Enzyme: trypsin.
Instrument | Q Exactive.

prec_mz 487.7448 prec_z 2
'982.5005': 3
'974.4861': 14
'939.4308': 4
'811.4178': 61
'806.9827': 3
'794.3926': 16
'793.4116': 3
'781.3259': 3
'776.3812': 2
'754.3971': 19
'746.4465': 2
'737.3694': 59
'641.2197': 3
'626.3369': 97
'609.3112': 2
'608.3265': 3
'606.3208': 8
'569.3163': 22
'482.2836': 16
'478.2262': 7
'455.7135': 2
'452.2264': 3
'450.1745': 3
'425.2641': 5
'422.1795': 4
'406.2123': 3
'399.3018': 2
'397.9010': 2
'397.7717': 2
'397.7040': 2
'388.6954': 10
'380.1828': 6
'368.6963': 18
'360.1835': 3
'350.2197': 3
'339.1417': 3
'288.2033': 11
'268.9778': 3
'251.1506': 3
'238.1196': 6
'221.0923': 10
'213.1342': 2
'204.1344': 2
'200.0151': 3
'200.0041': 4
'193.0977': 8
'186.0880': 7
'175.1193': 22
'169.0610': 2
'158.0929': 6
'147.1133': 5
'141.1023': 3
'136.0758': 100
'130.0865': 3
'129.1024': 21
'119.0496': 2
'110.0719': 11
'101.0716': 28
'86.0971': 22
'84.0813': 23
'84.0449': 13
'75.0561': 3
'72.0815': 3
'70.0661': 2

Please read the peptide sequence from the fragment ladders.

For precursor m/z 487.7448 and charge 2+: neutral mass 973.475 Da.

y series, C-terminal end first, starting from the mass of water plus a proton (19.018):
y1 175.1193: +156.1015 = R
y2 288.2033: +113.0840 = L/I
y3 425.2641: +137.0608 = H
y4 482.2836: +57.0195 = G
y5 569.3163: +87.0327 = S
y6 626.3369: +57.0206 = G
y7 754.3971: +128.0602 = Q
y8 811.4178: +57.0207 = G
Whole peptide (MH+) minus the last y ion: 163.06 = Y

The peptide in the match is YGQGSGHLR, at 973.473 Da by calculation. The masses do not tell L from I, so that choice is not read from the ladders.

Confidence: 99%
Explained peaks: 84.04 = imm. Q-NH3 | 86.10 = imm. L/I | 101.07 = imm. Q | 110.07 = imm. H | 136.08 = imm. Y | 158.09 = y1-NH3 | 175.12 = y1 | 186.09 = internal GQ | 193.10 = a2 | 221.09 = b2 | 251.15 = internal HL | 288.20 = y2 | 339.14 = internal GSGH | 368.70 = y7-H2O++ | 406.21 = y8++ | 425.26 = y3 | 482.28 = y4 | 569.32 = y5 | 608.33 = y6-H2O | 609.31 = y6-NH3 | 626.34 = y6 | 737.37 = y7-NH3 | 754.40 = y7 | 793.41 = y8-H2O | 794.39 = y8-NH3 | 811.42 = y8 | 974.49 = prec